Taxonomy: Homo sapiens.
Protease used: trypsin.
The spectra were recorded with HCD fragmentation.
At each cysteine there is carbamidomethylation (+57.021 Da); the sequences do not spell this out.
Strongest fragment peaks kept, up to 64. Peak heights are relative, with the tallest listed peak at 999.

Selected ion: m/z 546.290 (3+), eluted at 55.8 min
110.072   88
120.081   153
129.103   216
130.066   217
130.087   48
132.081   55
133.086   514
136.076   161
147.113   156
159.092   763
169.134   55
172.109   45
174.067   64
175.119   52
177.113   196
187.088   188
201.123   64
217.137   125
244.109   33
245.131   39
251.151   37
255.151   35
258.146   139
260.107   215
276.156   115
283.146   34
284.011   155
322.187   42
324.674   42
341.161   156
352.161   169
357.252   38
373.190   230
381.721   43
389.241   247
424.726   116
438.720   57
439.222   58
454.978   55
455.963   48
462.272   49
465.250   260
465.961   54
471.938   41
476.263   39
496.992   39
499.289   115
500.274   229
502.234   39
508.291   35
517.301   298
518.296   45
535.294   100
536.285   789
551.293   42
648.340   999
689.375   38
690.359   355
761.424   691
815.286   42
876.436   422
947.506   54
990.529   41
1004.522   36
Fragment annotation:
mz,ion
147.113,y1
276.156,y2
389.241,y3
517.301,y4
648.340,y5
324.674,y5++
761.424,y6
947.506,y7
1004.522,y8
551.293,y9++
352.161,b3
465.250,b4
536.285,b5
690.359,b7
876.436,b8
438.720,b8++
129.103,y1-H2O
130.087,y1-NH3
258.146,y2-H2O
130.066,y2-NH3++
499.289,y4-H2O
500.274,y4-NH3
508.291,a5
217.137,LM-CO internal
244.109,GW internal
245.131,LM internal
251.151,HL internal
260.107,MQ internal
322.187,HLA internal
341.161,PGW internal
373.190,LMQ internal
502.234,MQLE internal
110.072,imm. H
159.092,imm. W
439.222,b8++ 13C
Best match: N[+0.9840]VHLAPGWLMQLEK 99%
Theoretical neutral mass: 1635.8443 Da
Matched intensity: 75%
Backbone bonds with an ion: 11 of 13
From protein: Cytoplasmic dynein 1 heavy chain 1 (DYNC1H1, Q14204)
Location: 4098-4111
Species: Homo sapiens
Residues whose order the peaks leave open: N1-H3